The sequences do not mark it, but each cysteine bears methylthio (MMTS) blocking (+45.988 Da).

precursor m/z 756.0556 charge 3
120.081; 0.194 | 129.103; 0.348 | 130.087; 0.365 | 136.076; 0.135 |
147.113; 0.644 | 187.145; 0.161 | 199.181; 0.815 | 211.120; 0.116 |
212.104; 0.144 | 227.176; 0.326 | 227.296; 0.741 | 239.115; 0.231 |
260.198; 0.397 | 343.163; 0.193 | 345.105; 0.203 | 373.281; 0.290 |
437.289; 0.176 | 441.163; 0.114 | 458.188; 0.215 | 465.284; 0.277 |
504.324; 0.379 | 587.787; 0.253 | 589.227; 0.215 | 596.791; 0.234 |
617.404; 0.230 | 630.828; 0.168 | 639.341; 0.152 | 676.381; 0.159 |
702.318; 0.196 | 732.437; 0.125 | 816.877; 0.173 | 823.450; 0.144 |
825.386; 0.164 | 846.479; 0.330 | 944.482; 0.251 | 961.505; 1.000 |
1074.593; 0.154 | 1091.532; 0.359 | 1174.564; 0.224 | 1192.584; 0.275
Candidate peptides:
1. IITHPNFNGN[Ammonia-loss]TLDNDIMLIK | 35%
2. IITHPNFN[Ammonia-loss]GNTLDNDIMLIK | 35%
The fragments leave the site open.
Assigned peaks, assuming the first: F immonium = 120.081 | y1-H2O = 129.103 | y1-NH3 = 130.087 | y1 = 147.113 | y3 2+ = 187.145 | a2 = 199.181 | internal TH-CO = 211.120 | internal PN = 212.104 | b2 = 227.176 | internal TH = 239.115 | y2 = 260.198 | internal LDN = 343.163 | internal DND = 345.105 | y3 = 373.281 | a4 = 437.289 | internal LDND = 458.188 | b4 = 465.284 | y4 = 504.324 | b11-H2O 2+ = 587.787 | b11 2+ = 596.791 | y5 = 617.404 | b6 = 676.381 | y6 = 732.437 | b15-NH3 2+ = 816.877 | b7 = 823.450 | b15 2+ = 825.386 | y7 = 846.479 | y8-NH3 = 944.482 | y8 = 961.505 | y9 = 1074.593 | b10 = 1091.532 | b11-H2O = 1174.564 | b11 = 1192.584

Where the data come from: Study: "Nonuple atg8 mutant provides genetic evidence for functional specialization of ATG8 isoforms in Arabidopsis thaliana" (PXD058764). The sample is from Arabidopsis thaliana. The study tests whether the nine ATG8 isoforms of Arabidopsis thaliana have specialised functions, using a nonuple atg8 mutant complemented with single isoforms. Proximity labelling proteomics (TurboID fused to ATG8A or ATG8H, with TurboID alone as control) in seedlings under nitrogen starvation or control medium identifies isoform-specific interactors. Recorded for this sample: strain: Col-0; material: seedlings, 7-day-old; extract: streptavidin pull-down of biotinylated proteins, on-bead trypsin digest. Cleavage enzyme: trypsin. Fragment spectra were generated by HCD and measured on Orbitrap Exploris 480.